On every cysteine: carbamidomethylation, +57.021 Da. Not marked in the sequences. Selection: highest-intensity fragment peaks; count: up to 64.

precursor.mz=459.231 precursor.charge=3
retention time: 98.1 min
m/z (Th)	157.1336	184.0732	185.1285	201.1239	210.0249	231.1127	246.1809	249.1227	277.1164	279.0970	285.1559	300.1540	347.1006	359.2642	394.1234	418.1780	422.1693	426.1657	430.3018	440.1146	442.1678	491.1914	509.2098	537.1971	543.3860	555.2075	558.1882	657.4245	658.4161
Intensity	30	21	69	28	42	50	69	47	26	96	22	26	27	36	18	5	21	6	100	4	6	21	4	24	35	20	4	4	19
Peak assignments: 157.1336: int IA-CO | 185.1285: int IA | 246.1809: y2 | 249.1227: a2 | 277.1164: b2 | 279.0970: int YD | 300.1540: int DIA | 359.2642: y3 | 394.1234: int DYD | 422.1693: b3-H2O | 426.1657: int FYD | 430.3018: y4 | 537.1971: b4-H2O | 543.3860: y5 | 555.2075: b4 | 658.4161: y6
Top candidate: EFYDYDIALVK [99%]
PTMs: none | Theoretical neutral mass: 1374.6707 Da | Bond coverage: 7 of 10 | Protein: C3/C5 convertase (si:ch1073-280e3.1, A0A1S3NRD5)

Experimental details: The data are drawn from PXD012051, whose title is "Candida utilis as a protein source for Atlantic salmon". organism=Salmo salar. Sample details: material: blood plasma. Protein digestion was performed with trypsin. Data were collected on Q Exactive.